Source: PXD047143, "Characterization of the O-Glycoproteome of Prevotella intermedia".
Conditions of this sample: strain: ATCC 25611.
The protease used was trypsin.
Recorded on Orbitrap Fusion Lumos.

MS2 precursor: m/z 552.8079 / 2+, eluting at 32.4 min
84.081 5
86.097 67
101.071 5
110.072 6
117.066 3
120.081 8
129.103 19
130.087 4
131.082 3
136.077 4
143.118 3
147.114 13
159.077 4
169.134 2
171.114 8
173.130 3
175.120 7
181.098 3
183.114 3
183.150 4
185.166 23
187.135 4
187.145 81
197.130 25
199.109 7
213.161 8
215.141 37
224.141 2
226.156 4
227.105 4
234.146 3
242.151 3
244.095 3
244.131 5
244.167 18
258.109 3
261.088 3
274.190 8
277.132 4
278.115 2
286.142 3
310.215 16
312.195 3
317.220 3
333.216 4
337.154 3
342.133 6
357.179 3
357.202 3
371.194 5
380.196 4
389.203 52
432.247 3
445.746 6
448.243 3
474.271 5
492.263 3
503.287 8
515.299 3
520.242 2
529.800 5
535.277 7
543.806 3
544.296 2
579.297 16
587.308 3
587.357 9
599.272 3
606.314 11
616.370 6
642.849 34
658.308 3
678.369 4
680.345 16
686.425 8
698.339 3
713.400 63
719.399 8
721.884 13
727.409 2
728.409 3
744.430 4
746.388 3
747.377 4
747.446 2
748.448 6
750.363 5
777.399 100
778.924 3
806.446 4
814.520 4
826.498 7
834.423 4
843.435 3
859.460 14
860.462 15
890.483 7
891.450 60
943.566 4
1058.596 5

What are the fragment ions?
175.120 y1, 492.263 y4, 579.297 y5, 680.345 y6, 777.399 y7, 389.203 y7++, 890.483 y8, 445.746 y8++, 215.141 b2, 859.460 b8, 515.299 y5-CH4SO, 713.400 y7-CH4SO, 357.202 y7-CH4SO++, 380.196 y7-H2O++, 197.130 b2-H2O, 310.215 b3-H2O, 187.145 a2, 543.806 precursor-H2O++, 544.296 precursor-NH3++, 171.114 internal-PT-CO, 181.098 internal-PT-H2O, 199.109 internal-PT, 286.142 internal-PTS, 312.195 internal-TIP, 86.097 immonium L/I

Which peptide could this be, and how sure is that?
LTIPTSVM[Oxidation]AR
How sure: near certain, 99%

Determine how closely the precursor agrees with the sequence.
The calculated value is m/z 552.8077, and the resulting error is +0.3 ppm.